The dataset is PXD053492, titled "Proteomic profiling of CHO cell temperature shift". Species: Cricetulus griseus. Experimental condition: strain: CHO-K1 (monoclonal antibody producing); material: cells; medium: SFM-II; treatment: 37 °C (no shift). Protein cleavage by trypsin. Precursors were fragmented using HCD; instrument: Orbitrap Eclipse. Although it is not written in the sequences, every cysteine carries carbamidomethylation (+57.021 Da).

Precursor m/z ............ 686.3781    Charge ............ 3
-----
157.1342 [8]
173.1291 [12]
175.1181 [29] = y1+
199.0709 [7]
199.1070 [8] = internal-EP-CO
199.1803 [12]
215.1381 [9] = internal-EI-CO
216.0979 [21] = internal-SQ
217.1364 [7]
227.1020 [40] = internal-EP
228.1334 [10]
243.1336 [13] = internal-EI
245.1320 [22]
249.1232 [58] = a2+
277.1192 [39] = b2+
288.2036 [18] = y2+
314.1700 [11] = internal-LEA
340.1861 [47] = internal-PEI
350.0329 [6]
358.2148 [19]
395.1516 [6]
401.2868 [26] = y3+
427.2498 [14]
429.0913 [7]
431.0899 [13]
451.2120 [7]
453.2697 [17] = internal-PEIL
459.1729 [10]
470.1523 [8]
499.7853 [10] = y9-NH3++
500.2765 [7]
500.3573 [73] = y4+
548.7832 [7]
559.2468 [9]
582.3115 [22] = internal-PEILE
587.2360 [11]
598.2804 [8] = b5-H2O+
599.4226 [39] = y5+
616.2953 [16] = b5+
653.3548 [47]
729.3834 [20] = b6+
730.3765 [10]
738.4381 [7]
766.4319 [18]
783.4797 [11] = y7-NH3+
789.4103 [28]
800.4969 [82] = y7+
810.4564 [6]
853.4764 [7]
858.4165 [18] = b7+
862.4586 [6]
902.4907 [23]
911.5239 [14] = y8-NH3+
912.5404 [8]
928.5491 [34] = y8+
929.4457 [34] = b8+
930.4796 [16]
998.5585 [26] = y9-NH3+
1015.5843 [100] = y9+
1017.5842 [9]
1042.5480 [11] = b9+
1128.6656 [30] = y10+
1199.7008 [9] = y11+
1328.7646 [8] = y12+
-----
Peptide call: FEPEILEAISQNSVVIIR
Match confidence: near certain
Mods: none
Explained intensity: 70%
Neutral mass: 2056.112 Da